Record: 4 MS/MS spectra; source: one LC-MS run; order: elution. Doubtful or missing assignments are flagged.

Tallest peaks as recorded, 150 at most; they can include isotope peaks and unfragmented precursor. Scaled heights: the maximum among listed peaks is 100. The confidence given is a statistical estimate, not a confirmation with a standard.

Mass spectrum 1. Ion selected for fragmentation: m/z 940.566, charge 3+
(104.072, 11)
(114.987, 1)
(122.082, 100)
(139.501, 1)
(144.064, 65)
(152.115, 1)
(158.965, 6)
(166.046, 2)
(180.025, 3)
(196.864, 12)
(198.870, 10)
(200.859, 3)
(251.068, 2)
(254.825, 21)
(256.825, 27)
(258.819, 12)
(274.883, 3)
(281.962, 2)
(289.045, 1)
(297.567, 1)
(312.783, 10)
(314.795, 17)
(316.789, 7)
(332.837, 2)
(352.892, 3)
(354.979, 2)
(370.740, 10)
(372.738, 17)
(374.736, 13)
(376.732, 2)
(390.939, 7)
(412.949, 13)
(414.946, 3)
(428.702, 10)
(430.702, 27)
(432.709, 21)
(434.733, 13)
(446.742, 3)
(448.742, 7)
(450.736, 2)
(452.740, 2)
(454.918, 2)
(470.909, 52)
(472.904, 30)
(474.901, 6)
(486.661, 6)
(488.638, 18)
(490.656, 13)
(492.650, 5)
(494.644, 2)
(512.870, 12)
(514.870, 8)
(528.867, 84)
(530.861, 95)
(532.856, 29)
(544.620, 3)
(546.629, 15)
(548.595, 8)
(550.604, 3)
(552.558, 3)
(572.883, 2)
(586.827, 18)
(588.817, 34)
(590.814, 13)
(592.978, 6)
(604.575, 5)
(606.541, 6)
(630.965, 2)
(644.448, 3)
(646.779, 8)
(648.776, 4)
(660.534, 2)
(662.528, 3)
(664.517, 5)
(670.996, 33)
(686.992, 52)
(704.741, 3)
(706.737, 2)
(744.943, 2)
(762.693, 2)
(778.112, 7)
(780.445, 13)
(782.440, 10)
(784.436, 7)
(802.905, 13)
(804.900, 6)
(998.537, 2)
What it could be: no peptide assigned

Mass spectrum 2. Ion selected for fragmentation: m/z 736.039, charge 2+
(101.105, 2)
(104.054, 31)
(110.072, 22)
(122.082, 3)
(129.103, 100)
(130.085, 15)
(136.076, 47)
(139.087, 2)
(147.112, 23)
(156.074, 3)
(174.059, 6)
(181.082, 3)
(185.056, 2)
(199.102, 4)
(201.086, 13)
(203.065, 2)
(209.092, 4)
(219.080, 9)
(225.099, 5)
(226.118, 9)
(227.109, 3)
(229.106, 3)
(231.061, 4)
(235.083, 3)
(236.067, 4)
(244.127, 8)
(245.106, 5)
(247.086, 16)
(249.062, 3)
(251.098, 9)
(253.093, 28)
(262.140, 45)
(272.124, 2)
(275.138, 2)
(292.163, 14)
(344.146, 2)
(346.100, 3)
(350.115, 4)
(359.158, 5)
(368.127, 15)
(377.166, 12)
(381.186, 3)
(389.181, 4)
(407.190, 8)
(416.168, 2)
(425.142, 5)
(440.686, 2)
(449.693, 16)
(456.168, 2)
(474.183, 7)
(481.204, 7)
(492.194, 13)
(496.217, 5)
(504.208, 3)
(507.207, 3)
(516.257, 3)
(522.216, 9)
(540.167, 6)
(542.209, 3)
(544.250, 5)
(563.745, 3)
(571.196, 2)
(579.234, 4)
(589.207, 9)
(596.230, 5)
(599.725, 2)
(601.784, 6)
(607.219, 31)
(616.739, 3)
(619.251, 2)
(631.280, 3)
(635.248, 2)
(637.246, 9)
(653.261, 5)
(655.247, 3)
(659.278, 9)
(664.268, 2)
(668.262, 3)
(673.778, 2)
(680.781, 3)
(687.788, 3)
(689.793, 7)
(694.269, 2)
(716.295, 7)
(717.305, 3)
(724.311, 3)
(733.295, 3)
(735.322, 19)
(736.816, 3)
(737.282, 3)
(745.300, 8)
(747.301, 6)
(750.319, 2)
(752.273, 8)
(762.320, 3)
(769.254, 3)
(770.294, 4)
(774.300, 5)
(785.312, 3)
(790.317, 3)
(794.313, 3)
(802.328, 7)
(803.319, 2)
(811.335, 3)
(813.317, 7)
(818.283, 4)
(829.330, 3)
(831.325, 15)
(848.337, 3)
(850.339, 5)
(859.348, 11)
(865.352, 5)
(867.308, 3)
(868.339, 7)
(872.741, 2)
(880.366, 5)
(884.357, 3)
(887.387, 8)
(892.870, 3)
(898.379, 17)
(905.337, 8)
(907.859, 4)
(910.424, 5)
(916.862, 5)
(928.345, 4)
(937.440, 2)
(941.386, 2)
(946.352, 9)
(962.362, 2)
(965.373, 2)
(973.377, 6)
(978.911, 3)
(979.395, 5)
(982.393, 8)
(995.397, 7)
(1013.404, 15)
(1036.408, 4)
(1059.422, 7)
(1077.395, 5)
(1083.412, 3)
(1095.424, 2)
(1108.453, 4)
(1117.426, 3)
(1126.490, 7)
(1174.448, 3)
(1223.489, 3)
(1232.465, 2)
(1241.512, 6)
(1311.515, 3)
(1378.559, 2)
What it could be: none found

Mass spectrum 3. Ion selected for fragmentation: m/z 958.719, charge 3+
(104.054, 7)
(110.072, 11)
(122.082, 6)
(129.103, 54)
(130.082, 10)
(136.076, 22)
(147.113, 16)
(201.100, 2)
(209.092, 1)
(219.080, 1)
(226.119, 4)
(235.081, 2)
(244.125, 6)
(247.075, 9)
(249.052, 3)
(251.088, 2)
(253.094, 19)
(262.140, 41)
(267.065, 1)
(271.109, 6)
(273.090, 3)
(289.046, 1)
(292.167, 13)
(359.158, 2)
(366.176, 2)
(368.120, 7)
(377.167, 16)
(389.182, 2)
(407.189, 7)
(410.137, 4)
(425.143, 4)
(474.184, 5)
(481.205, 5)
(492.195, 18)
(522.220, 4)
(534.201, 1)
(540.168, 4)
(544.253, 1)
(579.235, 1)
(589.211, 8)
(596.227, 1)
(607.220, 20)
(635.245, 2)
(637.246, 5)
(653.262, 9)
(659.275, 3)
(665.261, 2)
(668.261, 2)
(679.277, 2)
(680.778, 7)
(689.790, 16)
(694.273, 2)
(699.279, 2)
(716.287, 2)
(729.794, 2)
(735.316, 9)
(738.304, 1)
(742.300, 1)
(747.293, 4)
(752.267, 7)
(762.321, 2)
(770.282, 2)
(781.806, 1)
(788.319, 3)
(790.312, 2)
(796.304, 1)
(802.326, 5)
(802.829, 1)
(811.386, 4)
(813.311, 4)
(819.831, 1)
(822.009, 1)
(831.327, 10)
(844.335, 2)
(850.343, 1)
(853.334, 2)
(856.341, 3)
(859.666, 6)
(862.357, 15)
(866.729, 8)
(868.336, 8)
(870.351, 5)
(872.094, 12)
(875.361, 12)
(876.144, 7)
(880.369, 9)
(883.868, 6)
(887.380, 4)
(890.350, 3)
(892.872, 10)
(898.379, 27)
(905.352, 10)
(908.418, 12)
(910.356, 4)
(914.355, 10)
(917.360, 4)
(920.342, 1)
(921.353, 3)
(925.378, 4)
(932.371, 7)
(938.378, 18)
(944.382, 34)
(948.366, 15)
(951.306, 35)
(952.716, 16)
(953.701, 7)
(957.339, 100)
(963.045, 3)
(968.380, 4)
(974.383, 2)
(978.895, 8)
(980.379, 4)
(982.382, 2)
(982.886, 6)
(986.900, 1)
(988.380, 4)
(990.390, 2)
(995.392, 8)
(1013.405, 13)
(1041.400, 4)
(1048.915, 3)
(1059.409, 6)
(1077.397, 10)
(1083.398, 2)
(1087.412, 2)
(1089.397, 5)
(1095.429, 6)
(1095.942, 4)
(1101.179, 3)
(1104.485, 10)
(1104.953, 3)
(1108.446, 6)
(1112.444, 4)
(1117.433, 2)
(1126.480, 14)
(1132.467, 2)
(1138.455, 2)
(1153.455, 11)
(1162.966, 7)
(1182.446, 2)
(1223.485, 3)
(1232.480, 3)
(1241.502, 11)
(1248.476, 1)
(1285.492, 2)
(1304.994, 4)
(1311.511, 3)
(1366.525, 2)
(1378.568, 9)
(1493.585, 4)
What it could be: unidentified

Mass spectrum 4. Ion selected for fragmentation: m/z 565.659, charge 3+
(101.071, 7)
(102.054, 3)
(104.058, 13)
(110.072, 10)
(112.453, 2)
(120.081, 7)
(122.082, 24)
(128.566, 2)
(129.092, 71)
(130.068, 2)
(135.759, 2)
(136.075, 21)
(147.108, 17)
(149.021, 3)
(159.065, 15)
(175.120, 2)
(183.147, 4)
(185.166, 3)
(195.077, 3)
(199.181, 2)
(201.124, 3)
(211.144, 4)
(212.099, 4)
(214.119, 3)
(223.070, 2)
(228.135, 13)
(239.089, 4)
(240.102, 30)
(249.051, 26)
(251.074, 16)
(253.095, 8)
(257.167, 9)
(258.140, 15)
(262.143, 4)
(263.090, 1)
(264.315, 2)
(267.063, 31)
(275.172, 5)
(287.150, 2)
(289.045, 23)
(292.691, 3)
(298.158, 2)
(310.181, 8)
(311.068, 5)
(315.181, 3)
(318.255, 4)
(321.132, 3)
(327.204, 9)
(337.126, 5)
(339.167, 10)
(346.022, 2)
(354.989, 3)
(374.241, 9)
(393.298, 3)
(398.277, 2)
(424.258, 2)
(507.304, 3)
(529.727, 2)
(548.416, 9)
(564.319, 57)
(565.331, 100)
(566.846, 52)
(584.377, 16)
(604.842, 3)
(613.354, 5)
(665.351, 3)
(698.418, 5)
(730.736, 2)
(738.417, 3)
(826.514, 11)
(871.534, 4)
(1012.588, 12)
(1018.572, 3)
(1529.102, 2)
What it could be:
- EQVLNVWKNPIVQK 98%
Share of listed intensity explained: 19% | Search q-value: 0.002 | Protein: Carbonic anhydrase (GSPATT00024336001, A0E8J0) | Order taken from the database: E1-L4, N5-V6, P10-I11, Q13-K14
Explained peaks:
240.102 → b(2)-H2O
584.377 → y(5)
258.140 → y(2)-NH3
1012.588 → y(8)
826.514 → y(7)
339.167 → b(3)-H2O
327.204 → int(VLN)
374.241 → y(3)
101.071 → immonium Q
698.418 → y(6)
275.172 → y(2)
613.354 → y(10)^2+
102.054 → a(1)
665.351 → b(6)-H2O
604.842 → y(10)-NH3^2+
292.691 → y(5)^2+
424.258 → int(NPIV)

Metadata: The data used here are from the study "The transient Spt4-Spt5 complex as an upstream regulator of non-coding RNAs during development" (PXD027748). Sampled organism(s): Paramecium tetraurelia. Anti-FLAG M2 agarose immunoprecipitation from whole-cell lysates, glycine or 3xFLAG peptide elution; TCEP reduction, MMTS blocking, trypsin digestion; nanoACQUITY RP-18 nano-LC, 160 min ACN gradient, Q Exactive data-dependent MS/MS. Sample conditions: material: whole-cell extract; time: beginning of sexual cycle (meiosis); medium: WGP medium, then starved; extract: anti-FLAG immunoprecipitate. Digestion was done with trypsin. Recorded on Q Exactive.